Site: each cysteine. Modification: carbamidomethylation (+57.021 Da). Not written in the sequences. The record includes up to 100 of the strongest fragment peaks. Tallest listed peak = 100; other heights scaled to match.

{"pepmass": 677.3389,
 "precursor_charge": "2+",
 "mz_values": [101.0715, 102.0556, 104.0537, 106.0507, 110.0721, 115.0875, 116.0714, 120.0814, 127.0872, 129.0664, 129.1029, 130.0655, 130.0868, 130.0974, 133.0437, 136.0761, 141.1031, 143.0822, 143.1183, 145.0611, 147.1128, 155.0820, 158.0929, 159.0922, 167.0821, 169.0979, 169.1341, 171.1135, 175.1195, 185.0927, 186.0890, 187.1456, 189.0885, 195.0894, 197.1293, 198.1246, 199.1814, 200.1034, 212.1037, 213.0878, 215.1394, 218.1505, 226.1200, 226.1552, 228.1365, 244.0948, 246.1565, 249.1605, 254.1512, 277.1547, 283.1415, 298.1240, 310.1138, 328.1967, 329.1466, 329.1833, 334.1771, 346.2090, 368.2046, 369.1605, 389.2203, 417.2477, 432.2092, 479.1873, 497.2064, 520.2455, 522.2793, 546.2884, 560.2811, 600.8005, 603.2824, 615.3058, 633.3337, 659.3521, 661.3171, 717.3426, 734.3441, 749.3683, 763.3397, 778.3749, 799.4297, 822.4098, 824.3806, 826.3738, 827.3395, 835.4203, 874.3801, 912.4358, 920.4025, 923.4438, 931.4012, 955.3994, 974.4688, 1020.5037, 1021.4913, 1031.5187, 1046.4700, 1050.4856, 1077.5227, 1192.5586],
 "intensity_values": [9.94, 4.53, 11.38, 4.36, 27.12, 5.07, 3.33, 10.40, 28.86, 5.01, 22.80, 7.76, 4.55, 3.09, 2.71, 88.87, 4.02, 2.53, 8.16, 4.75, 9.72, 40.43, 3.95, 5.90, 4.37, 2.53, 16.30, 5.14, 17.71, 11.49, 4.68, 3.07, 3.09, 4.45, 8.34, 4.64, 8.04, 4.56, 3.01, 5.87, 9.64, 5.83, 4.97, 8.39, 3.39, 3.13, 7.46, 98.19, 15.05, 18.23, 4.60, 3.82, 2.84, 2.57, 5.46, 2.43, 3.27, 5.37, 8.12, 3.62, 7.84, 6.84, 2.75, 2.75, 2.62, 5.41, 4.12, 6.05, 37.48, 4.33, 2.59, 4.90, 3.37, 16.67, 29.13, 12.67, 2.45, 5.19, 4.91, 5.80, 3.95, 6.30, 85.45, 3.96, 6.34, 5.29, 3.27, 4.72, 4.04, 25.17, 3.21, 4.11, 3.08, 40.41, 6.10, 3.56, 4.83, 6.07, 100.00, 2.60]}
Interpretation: YIGPVYS[+27.9949]EAQAK
Probability: 0.90
Share of listed intensity explained: 62%; Precursor neutral mass: 1352.663 Da; Order not shown by the fragments: Y1-I2
Peak labels: [(101.0715, "Q immonium"), (102.0556, "E immonium"), (127.0872, "GP-CO internal"), (129.1029, "y_1-H2O+"), (130.0868, "y_1-NH3+"), (136.0761, "Y immonium"), (143.1183, "IG-CO internal"), (147.1128, "y_1+"), (155.0820, "GP internal"), (169.1341, "PV-CO internal"), (171.1135, "IG internal"), (197.1293, "PV internal"), (200.1034, "AQ internal"), (218.1505, "y_2+"), (249.1605, "a_2+"), (254.1512, "GPV internal"), (277.1547, "b_2+"), (328.1967, "y_3-H2O+"), (329.1466, "EAQ internal"), (329.1833, "y_3-NH3+"), (334.1771, "b_3+"), (346.2090, "y_3+"), (417.2477, "y_4+"), (546.2884, "y_5+"), (661.3171, "y_6+"), (824.3806, "y_7+"), (923.4438, "y_8+"), (1020.5037, "y_9+"), (1077.5227, "y_10+")]

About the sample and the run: Sample origin: Enterobacter cloacae. Experimental condition: strain: ATCC 23355; material: cell lysate; extract: streptavidin enrichment of click-labelled proteins. The proteins underwent trypsin digestion. MS used: Q Exactive Plus. Note that fragments of known charge are reported as if singly charged.